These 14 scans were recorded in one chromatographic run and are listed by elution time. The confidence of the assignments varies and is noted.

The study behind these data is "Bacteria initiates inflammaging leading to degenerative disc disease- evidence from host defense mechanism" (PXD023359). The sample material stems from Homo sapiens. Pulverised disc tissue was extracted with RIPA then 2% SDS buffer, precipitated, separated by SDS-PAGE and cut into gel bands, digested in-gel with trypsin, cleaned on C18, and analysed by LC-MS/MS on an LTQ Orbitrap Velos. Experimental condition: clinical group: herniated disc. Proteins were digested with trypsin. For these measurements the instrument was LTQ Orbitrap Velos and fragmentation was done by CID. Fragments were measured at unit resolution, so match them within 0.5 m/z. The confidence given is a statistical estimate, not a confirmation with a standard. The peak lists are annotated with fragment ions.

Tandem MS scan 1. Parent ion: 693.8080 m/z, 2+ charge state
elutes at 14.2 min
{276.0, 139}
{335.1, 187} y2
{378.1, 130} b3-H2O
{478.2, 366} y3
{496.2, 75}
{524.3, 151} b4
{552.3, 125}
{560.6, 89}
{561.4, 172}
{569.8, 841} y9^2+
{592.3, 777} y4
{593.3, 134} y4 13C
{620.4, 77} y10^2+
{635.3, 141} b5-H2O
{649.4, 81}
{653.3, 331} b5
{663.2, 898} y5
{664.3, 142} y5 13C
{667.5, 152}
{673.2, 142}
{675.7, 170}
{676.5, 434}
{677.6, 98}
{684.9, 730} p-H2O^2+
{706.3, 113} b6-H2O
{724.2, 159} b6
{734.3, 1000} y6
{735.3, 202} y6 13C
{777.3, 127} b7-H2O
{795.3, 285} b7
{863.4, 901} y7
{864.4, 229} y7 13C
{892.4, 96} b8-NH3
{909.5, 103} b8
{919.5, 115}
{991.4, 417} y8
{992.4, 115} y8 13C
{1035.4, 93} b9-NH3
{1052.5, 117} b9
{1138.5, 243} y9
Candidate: FTFQEAANE[Methyl]C[Carbamidomethyl]R - strong
Explained intensity: 84%
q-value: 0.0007

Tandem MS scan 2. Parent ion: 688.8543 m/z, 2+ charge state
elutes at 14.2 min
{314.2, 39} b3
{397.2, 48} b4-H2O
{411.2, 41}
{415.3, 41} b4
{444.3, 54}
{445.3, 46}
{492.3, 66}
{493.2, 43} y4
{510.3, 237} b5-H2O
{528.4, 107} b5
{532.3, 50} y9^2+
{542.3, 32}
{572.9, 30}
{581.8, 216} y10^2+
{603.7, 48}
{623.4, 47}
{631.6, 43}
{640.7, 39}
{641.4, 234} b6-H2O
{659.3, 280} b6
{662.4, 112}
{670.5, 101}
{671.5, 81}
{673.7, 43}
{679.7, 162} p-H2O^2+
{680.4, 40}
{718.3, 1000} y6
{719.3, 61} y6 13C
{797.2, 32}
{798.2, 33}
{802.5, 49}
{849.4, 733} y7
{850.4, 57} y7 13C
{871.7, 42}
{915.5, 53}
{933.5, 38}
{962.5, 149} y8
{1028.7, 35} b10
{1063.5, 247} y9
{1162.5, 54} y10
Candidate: TLVTIMPQGSC[Propionamide]R - moderate

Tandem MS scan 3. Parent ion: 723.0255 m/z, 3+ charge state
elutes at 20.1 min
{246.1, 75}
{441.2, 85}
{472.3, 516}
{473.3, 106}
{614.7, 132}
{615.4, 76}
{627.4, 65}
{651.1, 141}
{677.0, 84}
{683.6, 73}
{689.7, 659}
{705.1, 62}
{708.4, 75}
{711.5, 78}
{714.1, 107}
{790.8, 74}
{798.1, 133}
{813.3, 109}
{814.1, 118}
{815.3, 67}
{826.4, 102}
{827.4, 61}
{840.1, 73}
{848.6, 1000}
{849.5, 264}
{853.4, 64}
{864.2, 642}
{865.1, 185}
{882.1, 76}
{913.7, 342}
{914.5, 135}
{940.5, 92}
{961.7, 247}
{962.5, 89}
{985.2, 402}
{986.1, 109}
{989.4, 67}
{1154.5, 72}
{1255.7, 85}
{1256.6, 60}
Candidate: no peptide assigned

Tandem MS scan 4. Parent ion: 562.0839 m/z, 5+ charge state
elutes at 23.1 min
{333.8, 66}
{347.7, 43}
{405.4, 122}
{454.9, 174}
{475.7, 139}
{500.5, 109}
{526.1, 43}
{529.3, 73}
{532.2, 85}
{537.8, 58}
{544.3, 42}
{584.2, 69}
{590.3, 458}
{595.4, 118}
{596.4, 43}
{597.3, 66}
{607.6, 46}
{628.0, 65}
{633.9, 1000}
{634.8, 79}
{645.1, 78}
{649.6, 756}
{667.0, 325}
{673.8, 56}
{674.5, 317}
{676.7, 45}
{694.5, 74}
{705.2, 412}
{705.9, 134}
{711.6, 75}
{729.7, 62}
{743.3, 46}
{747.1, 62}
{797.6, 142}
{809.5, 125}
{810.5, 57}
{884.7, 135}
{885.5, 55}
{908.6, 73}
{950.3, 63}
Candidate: not identified

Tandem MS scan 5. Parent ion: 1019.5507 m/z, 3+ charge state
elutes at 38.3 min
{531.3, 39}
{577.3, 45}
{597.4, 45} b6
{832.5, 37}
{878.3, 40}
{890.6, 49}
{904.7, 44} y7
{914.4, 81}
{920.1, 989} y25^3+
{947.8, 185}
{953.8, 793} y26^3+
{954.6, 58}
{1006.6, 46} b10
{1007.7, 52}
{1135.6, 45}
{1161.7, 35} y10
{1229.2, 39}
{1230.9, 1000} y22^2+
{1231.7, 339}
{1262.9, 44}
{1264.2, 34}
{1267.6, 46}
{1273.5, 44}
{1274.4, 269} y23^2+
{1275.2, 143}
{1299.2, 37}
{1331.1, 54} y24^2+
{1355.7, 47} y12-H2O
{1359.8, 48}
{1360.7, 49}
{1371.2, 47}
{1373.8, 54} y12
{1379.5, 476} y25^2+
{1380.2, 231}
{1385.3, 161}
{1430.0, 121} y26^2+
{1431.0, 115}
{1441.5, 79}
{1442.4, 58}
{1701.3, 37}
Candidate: VVTPLSPPTNLHLEANPDTGVLTVSWE[Methyl]R - very weak; alternatively VVTPLSPPTNLHLE[Methyl]ANPDTGVLTVSWER - very weak; alternatively VVTPLSPPTNLHLEANPD[Methyl]TGVLTVSWER - very weak

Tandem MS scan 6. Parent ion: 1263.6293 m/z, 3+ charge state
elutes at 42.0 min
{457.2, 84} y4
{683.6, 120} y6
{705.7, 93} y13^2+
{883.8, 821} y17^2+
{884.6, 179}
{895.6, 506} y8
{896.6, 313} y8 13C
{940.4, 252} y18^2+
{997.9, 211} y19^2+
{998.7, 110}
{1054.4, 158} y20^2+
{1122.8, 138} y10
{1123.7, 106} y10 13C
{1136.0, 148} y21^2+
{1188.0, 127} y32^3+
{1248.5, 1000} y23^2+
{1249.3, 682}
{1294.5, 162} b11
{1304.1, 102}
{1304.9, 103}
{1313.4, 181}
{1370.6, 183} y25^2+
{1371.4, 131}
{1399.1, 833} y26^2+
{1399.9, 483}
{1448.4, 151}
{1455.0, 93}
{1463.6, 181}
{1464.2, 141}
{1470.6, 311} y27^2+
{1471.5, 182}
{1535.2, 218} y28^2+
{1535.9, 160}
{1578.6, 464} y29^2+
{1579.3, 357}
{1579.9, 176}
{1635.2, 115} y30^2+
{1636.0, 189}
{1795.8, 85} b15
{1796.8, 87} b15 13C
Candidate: VEYELSEE[Methyl]GDEPQYLDLPSTATSVNIPDLLPGRK - weak; alternatively VEYELSE[Methyl]EGDEPQYLDLPSTATSVNIPDLLPGRK - very weak; alternatively VEYELSEEGDE[Methyl]PQYLDLPSTATSVNIPDLLPGRK - very weak

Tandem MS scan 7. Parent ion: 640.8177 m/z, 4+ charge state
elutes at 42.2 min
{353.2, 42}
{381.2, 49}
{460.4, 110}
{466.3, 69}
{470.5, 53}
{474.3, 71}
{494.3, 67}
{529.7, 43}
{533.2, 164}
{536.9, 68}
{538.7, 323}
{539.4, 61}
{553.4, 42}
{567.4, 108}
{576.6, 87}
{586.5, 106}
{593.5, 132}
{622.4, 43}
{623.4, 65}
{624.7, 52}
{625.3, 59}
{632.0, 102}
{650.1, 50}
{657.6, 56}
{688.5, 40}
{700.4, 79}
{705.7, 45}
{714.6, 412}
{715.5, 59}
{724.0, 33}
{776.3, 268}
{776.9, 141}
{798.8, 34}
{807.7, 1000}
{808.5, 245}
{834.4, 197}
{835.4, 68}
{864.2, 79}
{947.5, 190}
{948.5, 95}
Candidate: no confident match

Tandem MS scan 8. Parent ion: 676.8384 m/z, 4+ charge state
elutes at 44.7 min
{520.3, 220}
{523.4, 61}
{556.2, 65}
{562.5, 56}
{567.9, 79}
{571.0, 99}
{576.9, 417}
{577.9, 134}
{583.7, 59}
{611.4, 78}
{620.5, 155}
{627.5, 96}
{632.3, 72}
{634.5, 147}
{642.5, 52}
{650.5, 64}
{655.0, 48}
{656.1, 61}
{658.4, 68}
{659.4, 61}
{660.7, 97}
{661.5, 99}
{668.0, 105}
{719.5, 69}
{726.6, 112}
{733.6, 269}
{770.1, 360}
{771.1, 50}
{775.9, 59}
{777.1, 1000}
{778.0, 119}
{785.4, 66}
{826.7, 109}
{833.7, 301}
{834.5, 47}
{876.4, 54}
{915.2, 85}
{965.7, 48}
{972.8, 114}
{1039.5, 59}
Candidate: unassigned

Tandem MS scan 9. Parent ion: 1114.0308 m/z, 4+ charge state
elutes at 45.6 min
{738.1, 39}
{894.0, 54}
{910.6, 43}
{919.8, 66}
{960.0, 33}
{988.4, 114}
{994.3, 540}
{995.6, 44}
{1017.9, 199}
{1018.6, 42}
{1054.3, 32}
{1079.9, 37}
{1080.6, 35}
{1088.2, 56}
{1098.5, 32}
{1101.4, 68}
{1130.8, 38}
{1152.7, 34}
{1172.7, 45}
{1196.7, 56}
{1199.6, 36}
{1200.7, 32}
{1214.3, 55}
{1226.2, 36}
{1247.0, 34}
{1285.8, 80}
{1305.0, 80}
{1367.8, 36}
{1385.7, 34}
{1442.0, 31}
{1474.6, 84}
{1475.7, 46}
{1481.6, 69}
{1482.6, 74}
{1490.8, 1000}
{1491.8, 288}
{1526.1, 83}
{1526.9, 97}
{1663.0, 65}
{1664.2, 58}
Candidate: no reliable match

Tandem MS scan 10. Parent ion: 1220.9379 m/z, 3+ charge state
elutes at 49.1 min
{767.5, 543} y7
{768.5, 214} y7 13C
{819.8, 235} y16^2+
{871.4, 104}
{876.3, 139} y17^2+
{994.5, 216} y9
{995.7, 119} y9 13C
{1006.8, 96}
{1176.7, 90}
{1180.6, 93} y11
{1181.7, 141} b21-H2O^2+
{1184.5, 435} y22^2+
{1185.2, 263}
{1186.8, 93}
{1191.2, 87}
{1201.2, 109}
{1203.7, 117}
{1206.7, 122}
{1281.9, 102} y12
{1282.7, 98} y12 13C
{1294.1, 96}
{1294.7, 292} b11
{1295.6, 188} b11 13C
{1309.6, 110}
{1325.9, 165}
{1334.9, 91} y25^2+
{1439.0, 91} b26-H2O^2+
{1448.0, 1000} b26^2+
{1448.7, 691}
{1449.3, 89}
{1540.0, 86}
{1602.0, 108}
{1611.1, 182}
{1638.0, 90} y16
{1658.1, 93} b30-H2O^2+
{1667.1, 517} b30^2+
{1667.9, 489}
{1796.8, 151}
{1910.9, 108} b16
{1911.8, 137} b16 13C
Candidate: VE[Methyl]YELSEEGDEPQYLDLPSTATSVNIPDLLPGR - very weak; alternatively VEYELSE[Methyl]EGDEPQYLDLPSTATSVNIPDLLPGR - very weak; alternatively VEYE[Methyl]LSEEGDEPQYLDLPSTATSVNIPDLLPGR - very weak; alternatively VEYELSEE[Methyl]GDEPQYLDLPSTATSVNIPDLLPGR - very weak

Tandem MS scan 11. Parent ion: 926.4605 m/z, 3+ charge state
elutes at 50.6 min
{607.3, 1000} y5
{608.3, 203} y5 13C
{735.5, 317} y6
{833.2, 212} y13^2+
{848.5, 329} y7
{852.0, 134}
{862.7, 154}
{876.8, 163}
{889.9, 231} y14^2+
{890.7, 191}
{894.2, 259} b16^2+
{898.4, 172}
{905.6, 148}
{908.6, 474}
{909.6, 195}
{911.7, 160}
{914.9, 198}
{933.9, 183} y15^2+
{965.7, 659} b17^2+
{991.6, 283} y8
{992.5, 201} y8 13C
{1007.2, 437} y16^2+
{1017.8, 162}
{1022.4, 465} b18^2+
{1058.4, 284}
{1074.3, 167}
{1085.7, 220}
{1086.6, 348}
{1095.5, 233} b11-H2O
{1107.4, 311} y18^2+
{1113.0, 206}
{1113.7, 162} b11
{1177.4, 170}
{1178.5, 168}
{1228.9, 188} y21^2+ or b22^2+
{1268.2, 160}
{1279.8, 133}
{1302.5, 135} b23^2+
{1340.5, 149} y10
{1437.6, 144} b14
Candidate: ASYSGVSLFSNPVQYWE[Methyl]IQPSTFR - strong
Explained intensity: 60%
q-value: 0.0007

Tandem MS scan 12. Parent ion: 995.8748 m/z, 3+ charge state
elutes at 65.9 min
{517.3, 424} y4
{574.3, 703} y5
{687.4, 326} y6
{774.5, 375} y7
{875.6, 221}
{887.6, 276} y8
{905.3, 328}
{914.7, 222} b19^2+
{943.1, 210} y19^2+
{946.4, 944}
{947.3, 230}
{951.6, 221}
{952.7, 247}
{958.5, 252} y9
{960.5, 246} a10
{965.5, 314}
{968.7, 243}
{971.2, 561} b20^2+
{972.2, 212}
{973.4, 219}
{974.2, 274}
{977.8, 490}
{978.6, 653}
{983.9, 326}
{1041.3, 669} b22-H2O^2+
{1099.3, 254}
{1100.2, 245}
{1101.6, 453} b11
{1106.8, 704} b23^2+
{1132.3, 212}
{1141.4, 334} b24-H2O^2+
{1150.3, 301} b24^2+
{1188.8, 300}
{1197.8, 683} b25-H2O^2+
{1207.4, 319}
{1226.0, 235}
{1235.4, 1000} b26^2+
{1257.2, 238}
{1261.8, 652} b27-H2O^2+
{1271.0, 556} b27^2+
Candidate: SSTSPTTNVLLSPLSVATALSALSLGAE[Methyl]QR - very weak

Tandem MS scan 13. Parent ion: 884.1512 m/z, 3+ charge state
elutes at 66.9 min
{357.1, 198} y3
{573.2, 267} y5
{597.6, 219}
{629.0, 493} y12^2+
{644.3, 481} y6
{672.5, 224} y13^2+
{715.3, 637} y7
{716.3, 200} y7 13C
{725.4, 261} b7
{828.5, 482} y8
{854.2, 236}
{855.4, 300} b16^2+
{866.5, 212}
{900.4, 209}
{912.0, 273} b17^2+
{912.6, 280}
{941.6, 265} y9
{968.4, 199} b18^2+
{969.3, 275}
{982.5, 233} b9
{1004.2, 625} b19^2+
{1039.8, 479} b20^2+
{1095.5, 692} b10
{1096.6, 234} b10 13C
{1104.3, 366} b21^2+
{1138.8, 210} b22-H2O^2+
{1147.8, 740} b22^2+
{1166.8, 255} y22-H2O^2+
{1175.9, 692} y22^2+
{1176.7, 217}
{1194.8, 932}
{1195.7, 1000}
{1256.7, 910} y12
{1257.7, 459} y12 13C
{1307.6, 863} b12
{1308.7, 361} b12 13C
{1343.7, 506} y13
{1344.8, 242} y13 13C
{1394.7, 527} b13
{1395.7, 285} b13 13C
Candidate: NADPAE[Methyl]LEQIVLSPAFILAAESLPK - weak; alternatively NAD[Methyl]PAELEQIVLSPAFILAAESLPK - very weak; alternatively NADPAELE[Methyl]QIVLSPAFILAAESLPK - very weak

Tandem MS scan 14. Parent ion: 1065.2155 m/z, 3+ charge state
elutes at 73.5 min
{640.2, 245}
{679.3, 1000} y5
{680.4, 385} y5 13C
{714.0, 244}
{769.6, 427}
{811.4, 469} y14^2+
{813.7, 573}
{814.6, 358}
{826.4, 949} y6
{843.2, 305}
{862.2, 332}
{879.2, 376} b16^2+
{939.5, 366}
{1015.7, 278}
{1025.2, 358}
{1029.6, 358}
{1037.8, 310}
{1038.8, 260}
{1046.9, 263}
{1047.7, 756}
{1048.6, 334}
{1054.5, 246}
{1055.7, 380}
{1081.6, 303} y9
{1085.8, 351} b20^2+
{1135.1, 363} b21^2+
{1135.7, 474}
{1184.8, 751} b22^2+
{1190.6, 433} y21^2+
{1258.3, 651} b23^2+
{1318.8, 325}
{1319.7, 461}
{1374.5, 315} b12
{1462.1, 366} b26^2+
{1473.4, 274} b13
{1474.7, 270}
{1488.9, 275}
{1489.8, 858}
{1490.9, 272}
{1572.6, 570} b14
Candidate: C[Carbamidomethyl]EVIE[Methyl]GLEDDTVVVALDLQGVVFPYFPR - very weak; alternatively C[Carbamidomethyl]E[Methyl]VIEGLEDDTVVVALDLQGVVFPYFPR - very weak; alternatively C[Carbamidomethyl]EVIEGLE[Methyl]DDTVVVALDLQGVVFPYFPR - very weak